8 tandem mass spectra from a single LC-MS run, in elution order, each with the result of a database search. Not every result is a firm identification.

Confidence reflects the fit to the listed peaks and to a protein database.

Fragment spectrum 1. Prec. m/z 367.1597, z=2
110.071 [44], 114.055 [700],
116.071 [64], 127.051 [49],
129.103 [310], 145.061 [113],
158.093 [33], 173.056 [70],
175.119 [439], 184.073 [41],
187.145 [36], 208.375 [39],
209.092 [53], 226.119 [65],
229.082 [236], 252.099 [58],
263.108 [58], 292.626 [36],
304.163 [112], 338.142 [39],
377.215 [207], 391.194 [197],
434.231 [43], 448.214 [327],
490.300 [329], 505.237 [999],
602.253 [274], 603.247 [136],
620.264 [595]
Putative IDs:
1. [Acetyl]-ADGGSER (99%)
Taxon: Homo sapiens
Fragment matches:
505.237 → y5
114.055 → b1
620.264 → y6
175.119 → y1
448.214 → y4
602.253 → y6-18
229.082 → b2
391.194 → y3
145.061 → int GS
304.163 → y2
173.056 → int DG
127.051 → int GS-18
158.093 → y1-17

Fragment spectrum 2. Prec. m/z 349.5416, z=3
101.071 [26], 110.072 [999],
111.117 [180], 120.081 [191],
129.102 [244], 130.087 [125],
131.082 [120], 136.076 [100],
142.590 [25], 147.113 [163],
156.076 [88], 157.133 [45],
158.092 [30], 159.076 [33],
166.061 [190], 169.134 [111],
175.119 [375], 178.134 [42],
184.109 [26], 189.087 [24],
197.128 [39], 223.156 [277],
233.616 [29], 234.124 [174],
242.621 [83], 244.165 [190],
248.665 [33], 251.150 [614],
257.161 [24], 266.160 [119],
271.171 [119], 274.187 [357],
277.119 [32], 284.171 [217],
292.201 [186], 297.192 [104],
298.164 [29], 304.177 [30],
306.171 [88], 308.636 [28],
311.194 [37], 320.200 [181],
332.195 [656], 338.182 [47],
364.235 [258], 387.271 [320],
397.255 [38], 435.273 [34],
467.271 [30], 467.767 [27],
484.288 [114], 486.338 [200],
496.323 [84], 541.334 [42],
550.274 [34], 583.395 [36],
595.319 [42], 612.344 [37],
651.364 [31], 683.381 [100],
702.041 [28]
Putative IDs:
1. IHLAQSLHK (99%)
Taxon: Homo sapiens
Fragment matches:
110.072 → imm. H
251.150 → b2
223.156 → a2
364.235 → b3
129.102 → y1-18
284.171 → y2
147.113 → y1
130.087 → y1-17
266.160 → y2-18
484.288 → y4
683.381 → y6
338.182 → int SLH
595.319 → y5-17
397.255 → y3
612.344 → y5
435.273 → b4
467.271 → y8^2+
298.164 → y5-17^2+
101.071 → imm. Q
142.590 → y2^2+

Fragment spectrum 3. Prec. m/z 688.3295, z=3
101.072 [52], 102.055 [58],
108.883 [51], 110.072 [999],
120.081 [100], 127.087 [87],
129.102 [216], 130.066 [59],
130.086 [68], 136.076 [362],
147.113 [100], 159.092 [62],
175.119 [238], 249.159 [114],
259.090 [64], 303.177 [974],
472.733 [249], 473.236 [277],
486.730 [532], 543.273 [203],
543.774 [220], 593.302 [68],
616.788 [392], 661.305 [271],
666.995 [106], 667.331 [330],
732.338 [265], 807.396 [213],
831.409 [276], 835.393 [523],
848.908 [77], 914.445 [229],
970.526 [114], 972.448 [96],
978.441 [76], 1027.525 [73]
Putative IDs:
1. YREDLSAHLM[Oxidation]VAGWDQR (99%)
Taxon: Homo sapiens
Fragment matches:
110.072 → imm. H
303.177 → y2
486.730 → b8^2+
835.393 → b7
616.788 → b10^2+
136.076 → imm. Y
831.409 → y7
661.305 → y5
732.338 → y6
175.119 → y1
914.445 → y8-64
543.774 → b9^2+ iso1
807.396 → a7
543.273 → b9^2+
666.995 → p-64^3+
972.448 → b8
978.441 → y8
1027.525 → y9-64
159.092 → imm. W
102.055 → imm. E
101.072 → imm. Q

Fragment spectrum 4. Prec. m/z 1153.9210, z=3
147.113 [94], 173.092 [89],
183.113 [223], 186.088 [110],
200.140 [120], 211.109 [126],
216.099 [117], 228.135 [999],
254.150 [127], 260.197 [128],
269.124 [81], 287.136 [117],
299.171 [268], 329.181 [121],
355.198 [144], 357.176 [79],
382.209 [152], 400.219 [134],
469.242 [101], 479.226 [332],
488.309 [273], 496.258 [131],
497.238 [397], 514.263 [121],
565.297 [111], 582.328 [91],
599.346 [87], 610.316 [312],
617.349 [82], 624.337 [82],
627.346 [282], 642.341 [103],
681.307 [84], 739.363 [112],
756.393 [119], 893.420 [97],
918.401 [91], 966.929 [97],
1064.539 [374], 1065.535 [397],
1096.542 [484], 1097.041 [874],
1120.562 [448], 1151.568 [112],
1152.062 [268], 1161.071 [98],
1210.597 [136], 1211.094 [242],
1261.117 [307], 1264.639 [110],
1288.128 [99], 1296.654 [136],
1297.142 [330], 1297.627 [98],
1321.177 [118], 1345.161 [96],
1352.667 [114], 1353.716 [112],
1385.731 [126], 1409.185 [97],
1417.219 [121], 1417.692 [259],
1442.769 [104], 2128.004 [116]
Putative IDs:
1. LNATNIELATVQPGQNFHM[Oxidation]FTKEELEEVIK (90%)
Taxon: Homo sapiens
Fragment matches:
228.135 → b2
1097.041 → y18^2+ iso1
1096.542 → y18^2+
497.238 → b5-17
1064.539 → y18-64^2+
610.316 → b6-17
627.346 → b6
488.309 → y4
299.171 → b3
1152.062 → y19-17^2+
382.209 → b4-18
400.219 → b4
496.258 → b5-18
260.197 → y2
211.109 → b2-17
514.263 → b5
329.181 → int TNI
1417.219 → y24^2+
200.140 → a2
756.393 → b7
216.099 → int TN
287.136 → int NAT
739.363 → b7-17
1151.568 → y19-18^2+
186.088 → int NA
147.113 → y1
173.092 → int AT
599.346 → y5-18
681.307 → int PGQNFH
617.349 → y5
269.124 → int NAT-18
357.176 → int NIE

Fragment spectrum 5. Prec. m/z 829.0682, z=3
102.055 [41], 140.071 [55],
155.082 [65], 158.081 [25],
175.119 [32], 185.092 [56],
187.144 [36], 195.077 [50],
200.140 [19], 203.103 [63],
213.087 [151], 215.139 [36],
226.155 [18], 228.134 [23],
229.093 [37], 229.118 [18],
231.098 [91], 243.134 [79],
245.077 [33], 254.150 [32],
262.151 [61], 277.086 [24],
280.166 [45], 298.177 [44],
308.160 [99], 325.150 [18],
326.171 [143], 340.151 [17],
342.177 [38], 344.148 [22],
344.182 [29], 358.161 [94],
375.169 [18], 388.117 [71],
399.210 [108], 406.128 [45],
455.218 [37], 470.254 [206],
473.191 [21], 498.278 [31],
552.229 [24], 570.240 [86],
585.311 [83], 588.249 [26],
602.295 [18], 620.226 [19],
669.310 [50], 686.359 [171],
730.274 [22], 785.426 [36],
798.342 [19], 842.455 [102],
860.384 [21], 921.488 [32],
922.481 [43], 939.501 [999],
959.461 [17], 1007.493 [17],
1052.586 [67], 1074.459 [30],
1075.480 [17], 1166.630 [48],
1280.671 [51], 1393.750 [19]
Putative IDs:
1. ETIEDVEEM[Oxidation]LNNLPGVTSVHSR (99%)
Taxon: Homo sapiens
Fragment matches:
939.501 → y9
470.254 → y9^2+
686.359 → y6
213.087 → b2-18
326.171 → b3-18
399.210 → y3
842.455 → y8
358.161 → int IED
231.098 → b2
570.240 → b5-18
585.311 → y5
243.134 → int IE
388.117 → int EEM[Oxidation]-18
1052.586 → y10
155.082 → int PG
203.103 → a2
262.151 → y2
1280.671 → y12
669.310 → b6-18
1166.630 → y11
406.128 → int EEM[Oxidation]
922.481 → y9-17
102.055 → a1
342.177 → int LNN
229.093 → int NN
455.218 → b4-18
215.139 → int TI
785.426 → y7
187.144 → int TI-28
245.077 → int ED
921.488 → y9-18
175.119 → y1
254.150 → int PGV
498.278 → y4
344.182 → b3
588.249 → b5
277.086 → int EM[Oxidation]
228.134 → int LN
344.148 → int EDV
473.191 → int EDVE
1393.750 → y13
200.140 → int LN-28
375.169 → int M[Oxidation]LN
229.118 → int VE
340.151 → int IED-18

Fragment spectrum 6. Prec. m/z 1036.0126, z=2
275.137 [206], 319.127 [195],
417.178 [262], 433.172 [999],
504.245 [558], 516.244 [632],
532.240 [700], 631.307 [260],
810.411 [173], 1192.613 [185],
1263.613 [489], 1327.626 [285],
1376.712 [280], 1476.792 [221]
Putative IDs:
1. [Acetyl]-MAALTTLFKYIDENQDR (60%)
Fragment matches:
532.240 → y4
1327.626 → y10
631.307 → b6

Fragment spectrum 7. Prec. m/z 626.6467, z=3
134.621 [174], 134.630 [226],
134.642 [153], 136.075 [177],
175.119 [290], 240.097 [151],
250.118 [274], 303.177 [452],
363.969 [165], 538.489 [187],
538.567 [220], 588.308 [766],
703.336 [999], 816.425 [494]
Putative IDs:
1. NYENLVDTLLDGVEQR (90%)
Taxon: Homo sapiens
Fragment matches:
703.336 → y6
588.308 → y5
816.425 → y7
303.177 → y2
175.119 → y1
250.118 → a2
136.075 → imm. Y

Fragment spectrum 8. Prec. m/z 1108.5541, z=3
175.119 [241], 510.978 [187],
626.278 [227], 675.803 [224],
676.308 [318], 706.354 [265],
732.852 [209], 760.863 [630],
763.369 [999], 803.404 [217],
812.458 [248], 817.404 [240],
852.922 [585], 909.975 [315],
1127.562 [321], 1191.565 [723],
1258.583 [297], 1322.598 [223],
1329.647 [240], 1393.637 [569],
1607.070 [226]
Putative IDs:
1. EAPADM[Oxidation]GAHQGVAVLGIALIAMGEEIGAEM[Oxidation]ALR (90%)
Taxon: Homo sapiens
Fragment matches:
763.369 → y7
1191.565 → y11
760.863 → b16^2+
852.922 → b18^2+
1393.637 → y13
1127.562 → y11-64
676.308 → b14^2+ iso1
706.354 → y6
812.458 → y8-64
175.119 → y1
817.404 → b17^2+
1329.647 → y13-64
626.278 → b13^2+
675.803 → b14^2+
1322.598 → y12

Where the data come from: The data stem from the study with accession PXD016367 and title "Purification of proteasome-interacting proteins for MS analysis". Sample species: Homo sapiens. Experimental condition: strain: HCT116; material: cells; genotype: PSMD6-EGFP-3xFLAG knock-in (homozygous); treatment: formaldehyde cross-linking 0.2%; extract: anti-FLAG pull-down, FLAG peptide elution. enzyme=trypsin. Fragmentation was carried out by HCD, with Q Exactive as the instrument.